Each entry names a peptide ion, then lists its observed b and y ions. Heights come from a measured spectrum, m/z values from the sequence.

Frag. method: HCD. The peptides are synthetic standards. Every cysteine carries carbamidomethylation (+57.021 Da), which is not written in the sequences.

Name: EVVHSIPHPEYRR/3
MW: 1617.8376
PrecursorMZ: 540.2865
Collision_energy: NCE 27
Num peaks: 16
175.119 3 y1
229.118 8 b2
247.645 2 y3^2+
360.693 14 y5^2+
450.240 1 b8^2+
465.246 3 b4
477.749 8 y7^2+
534.291 100 y8^2+
552.278 1 b5
577.807 28 y9^2+
646.336 26 y10^2+
665.362 2 b6
695.871 16 y11^2+
720.379 4 y5
722.870 2 b12^2+
899.473 2 b8

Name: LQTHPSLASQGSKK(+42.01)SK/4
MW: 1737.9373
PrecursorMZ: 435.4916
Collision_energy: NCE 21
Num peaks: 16
242.150 17 b2
332.674 3 b6^2+
404.250 2 y3
420.570 73 y12^3+
446.248 2 y8^2+
466.256 7 y13^3+
480.257 12 b4
481.767 7 y9^2+
499.939 100 y14^3+
531.618 3 b15^3+
538.309 9 y10^2+
542.625 59 y15^3+
581.825 8 y11^2+
630.351 60 y12^2+
676.399 3 y6
698.881 3 y13^2+

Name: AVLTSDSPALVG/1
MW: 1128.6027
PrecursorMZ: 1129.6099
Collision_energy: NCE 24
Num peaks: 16
284.197 3 b3
288.192 1 y3
385.245 5 b4
456.282 60 y5
472.277 2 b5
543.314 13 y6
587.304 7 b6
658.341 2 y7
674.336 33 b7
745.373 5 y8
771.388 16 b8
842.425 36 b9
846.420 7 y9
955.509 76 b10
959.504 5 y10
1054.578 100 b11

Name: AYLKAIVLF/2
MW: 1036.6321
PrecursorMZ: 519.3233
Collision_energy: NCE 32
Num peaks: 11
166.086 100 y1
235.108 19 b2
279.170 45 y2
348.192 10 b3
476.287 9 b4
547.324 24 b5
660.408 52 b6
690.455 6 y6
759.476 78 b7
803.539 11 y7
872.560 16 b8

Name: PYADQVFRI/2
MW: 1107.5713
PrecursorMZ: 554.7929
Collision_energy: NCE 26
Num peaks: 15
261.123 42 b2
288.203 6 y2
332.160 16 b3
435.271 13 y3
447.187 16 b4
489.246 15 b8^2+
506.267 4 y8^2+
534.340 12 y4
575.246 4 b5
662.398 24 y5
674.314 5 b6
777.425 29 y6
821.383 2 b7
848.462 100 y7
1011.526 44 y8

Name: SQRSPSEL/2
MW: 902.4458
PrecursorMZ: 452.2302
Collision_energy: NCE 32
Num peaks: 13
132.102 59 y1
216.098 10 b2
230.119 5 b4^2+
278.646 9 b5^2+
322.162 8 b6^2+
372.199 17 b3
386.683 4 b7^2+
445.229 2 y4
459.231 32 b4
556.284 4 b5
643.316 61 b6
688.362 26 y6
772.358 100 b7

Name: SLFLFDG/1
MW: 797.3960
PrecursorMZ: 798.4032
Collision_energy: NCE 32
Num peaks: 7
191.066 3 y2
201.123 44 b2
338.135 10 y3
348.192 100 b3
451.219 2 y4
461.276 12 b4
608.344 1 b5

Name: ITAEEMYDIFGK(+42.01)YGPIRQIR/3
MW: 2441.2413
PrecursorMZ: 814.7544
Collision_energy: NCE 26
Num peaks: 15
175.119 3 y1
215.139 18 b2
286.176 1 b3
415.219 3 b4
501.796 2 y8^2+
615.359 12 y10^2+
688.893 15 y11^2+
745.436 20 y12^2+
802.949 31 y13^2+
884.481 52 y14^2+
950.001 52 y15^2+
1014.522 55 y16^2+
1079.043 40 y17^2+
1114.562 100 y18^2+
1165.086 37 y19^2+

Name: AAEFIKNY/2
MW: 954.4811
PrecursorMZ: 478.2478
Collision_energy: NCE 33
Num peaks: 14
143.081 100 b2
182.081 23 y1
269.155 2 y4^2+
272.124 37 b3
296.124 27 y2
342.689 2 y5^2+
419.193 13 b4
424.219 91 y3
532.277 4 b5
537.303 27 y4
684.372 20 y5
774.414 4 b7
813.414 10 y6
884.451 3 y7

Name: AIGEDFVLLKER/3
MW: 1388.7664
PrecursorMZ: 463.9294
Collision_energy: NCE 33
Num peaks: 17
175.119 13 y1
185.128 15 b2
304.162 11 y2
329.716 7 y5^2+
379.250 8 y6^2+
432.257 26 y3
452.784 16 y7^2+
510.298 20 y8^2+
545.341 49 y4
574.819 5 y9^2+
603.330 47 y10^2+
658.425 100 y5
659.872 2 y11^2+
757.493 49 y6
904.561 18 y7
1019.588 23 y8
1205.652 1 y10

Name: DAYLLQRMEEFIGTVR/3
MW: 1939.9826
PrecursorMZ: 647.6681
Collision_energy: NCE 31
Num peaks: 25
175.119 4 y1
187.071 10 b2
273.174 2 y5^2+
350.135 29 b3
375.235 3 y3
430.735 3 b7^2+
432.257 35 y4
463.219 10 b4
545.341 14 y5
560.776 1 b9^2+
576.303 3 b5
619.322 11 y10^2+
625.298 3 b10^2+
683.351 44 y11^2+
692.409 11 y6
739.893 100 y12^2+
796.435 81 y13^2+
821.452 9 y7
860.462 3 b7
877.967 42 y14^2+
950.494 5 y8
1081.535 2 y9
1120.546 3 b9
1249.588 7 b10
1396.657 5 b11

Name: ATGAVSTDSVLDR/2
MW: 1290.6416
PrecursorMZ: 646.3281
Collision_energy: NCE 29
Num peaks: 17
173.092 11 b2
175.119 10 y1
230.114 20 b3
290.146 3 y2
301.151 42 b4
400.219 12 b5
403.230 5 y3
487.251 3 b6
496.256 2 y9^2+
502.298 3 y4
589.330 14 y5
704.357 14 y6
805.405 23 y7
892.437 100 y8
991.505 40 y9
1062.543 5 y10
1119.564 22 y11